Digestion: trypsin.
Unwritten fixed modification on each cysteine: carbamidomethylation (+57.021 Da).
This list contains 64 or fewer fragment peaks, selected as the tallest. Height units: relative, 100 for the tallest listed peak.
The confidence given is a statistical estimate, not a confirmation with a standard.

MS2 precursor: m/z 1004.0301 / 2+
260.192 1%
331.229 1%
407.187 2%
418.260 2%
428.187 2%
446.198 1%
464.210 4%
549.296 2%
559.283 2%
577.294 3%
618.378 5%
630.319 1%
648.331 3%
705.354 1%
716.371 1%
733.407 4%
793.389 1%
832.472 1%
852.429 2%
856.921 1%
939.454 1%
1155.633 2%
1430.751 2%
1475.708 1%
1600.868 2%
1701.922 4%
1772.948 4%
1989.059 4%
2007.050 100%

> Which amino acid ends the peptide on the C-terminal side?
Lysine, written K.

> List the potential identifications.
SFATGIAGFSHVVDSLSAIK (very high, 99%)

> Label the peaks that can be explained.
| m/z | ion |
|---|---|
| 260.192 | y2 |
| 331.229 | y3 |
| 407.187 | b4 |
| 418.260 | y4 |
| 446.198 | b5-H2O |
| 464.210 | b5 |
| 549.296 | a6 |
| 559.283 | b6-H2O |
| 577.294 | b6 |
| 618.378 | y6 |
| 630.319 | b7-H2O |
| 648.331 | b7 |
| 705.354 | b8 |
| 716.371 | y7-NH3 |
| 733.407 | y7 |
| 832.472 | y8 |
| 852.429 | b9 |
| 939.454 | b10 |
| 1155.633 | y11 |
| 1430.751 | y14 |
| 1600.868 | y16 |
| 1701.922 | y17 |
| 1772.948 | y18 |
| 2007.050 | prec |

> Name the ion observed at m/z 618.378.
The ion y6 gives the peak at m/z 618.378; it corresponds to the last 6 residues (SLSAIK), charge 1+.